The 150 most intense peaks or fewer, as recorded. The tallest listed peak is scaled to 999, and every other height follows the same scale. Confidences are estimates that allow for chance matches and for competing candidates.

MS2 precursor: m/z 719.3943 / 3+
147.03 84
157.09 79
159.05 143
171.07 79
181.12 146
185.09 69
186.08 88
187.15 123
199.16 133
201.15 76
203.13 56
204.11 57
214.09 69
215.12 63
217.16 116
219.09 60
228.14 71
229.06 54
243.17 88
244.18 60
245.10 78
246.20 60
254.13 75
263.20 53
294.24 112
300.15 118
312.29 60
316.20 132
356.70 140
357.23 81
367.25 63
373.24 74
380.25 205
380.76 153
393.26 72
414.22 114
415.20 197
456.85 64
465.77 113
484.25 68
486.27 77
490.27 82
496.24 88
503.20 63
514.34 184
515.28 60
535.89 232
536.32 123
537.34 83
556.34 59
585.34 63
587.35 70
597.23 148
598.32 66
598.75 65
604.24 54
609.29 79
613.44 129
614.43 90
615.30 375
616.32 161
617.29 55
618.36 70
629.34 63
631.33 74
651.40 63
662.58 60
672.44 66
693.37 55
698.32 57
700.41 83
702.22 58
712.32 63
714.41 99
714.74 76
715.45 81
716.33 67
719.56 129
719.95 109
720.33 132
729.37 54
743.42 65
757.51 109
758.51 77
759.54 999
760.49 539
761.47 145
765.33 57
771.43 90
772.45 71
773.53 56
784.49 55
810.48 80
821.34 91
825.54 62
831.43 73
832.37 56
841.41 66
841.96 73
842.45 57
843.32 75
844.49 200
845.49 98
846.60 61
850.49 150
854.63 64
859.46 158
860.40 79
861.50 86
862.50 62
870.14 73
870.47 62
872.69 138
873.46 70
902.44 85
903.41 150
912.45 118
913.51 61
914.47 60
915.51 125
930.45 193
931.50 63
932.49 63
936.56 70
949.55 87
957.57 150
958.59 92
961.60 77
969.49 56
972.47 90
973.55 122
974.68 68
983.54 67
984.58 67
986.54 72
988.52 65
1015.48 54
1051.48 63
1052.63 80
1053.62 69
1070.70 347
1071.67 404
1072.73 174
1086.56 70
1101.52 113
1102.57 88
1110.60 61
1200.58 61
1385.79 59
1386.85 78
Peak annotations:
- 147.03: y1+
- 393.26: y3+
- 662.58: y6+
- 759.54: y7+
- 380.25: y7++
- 872.69: y8+
- 973.55: y9+
- 1070.70: y10+
- 535.89: y10++
- 1385.79: y13+
- 157.09: b2+
- 254.13: b3+
- 771.43: b8+
- 1015.48: b10+
- 1086.56: b11+
- 850.49: b9-H2O+
- 760.49: y7+ isotope
- 974.68: y9+ isotope
Candidates: {"GVPSDDSLPFAPTIPGVLFVK": "near certain"}
Modified residues: none
Chemical formula: C102H158N22O29
Calculated mass: 2155.1565 Da
Share of listed intensity explained: 22%
Bond coverage: 11 of 20
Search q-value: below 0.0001
Organism: Nitrosopumilus maritimus

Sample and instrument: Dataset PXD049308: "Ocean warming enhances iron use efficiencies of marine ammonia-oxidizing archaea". The sample was obtained from Nitrosopumilus maritimus SCM1. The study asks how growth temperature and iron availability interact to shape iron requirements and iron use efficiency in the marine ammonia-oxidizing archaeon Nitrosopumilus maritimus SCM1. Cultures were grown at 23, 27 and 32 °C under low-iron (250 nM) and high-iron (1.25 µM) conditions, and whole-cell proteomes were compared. Conditions of this sample: strain: SCM1; material: whole cells; medium: trace metal clean medium with 1 mM ammonia. Cleaved with trypsin. Instrument: Orbitrap Fusion. Fragment m/z values are accurate only to about 0.5.